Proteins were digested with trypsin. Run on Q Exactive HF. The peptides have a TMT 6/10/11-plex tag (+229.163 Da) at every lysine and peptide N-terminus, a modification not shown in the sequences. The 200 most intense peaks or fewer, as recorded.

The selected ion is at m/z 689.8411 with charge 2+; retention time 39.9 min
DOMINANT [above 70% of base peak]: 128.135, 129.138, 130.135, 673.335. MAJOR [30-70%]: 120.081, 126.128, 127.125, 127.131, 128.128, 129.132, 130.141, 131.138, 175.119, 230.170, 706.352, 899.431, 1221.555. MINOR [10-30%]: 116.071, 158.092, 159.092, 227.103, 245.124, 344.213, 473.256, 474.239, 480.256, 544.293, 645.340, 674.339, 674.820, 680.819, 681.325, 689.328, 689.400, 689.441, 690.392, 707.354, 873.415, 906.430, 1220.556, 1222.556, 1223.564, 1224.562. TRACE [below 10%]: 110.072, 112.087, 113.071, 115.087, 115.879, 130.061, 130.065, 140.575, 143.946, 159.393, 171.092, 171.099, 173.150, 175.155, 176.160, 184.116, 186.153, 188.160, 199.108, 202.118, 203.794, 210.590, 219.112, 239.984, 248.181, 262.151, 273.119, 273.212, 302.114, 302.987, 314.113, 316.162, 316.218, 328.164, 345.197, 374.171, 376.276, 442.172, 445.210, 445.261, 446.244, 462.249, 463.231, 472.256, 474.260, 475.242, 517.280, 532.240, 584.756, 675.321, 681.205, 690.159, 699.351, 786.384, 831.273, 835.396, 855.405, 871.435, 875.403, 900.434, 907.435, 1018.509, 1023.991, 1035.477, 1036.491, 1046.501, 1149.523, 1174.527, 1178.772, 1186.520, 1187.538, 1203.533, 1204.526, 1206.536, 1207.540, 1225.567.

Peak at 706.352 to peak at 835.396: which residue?
Between the peaks lies a gap of 129.044, matching glutamate (E), for which the residue mass is 129.043.

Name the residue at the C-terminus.
Arginine, i.e. R.

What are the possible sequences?
#1 NEAEPEFASR, very strong

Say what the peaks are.
130.135: tag reporter, 128.135: tag reporter, 673.335: b4, 129.138: tag reporter, 130.141: tag reporter, 175.119: y1, 128.128: tag reporter, 129.132: tag reporter, 230.170: cleaved tag, 706.352: y6, 131.138: tag reporter, 126.128: tag reporter, 127.131: tag reporter, 127.125: tag reporter, 120.081: Imm-F, 899.431: b6, 480.256: y4, 473.256: b2, 544.293: b3, 158.092: y1-NH3, 227.103: int(EP), 344.213: b1, 645.340: a4, 906.430: y8, 245.124: y2-NH3, 674.339: b4 M+1, 707.354: y6 M+1, 445.261: a2, 316.218: a1, 112.087: Imm-R-NH3, 900.434: b6 M+1, 316.162: y3-NH3, 1035.477: y9, 262.151: y2, 463.231: y4-NH3, 374.171: int(PEF), 199.108: int(EP-CO), 1046.501: b7, 1018.509: a7, 907.435: y8 M+1, 835.396: y7, 1036.491: y9 M+1, 871.435: a6, 219.112: int(FA), 1187.538: b9-NH3, 474.260: b2 M+1, 445.210: y8-NH3^2, 532.240: int(PEFAS), 462.249: y4-H2O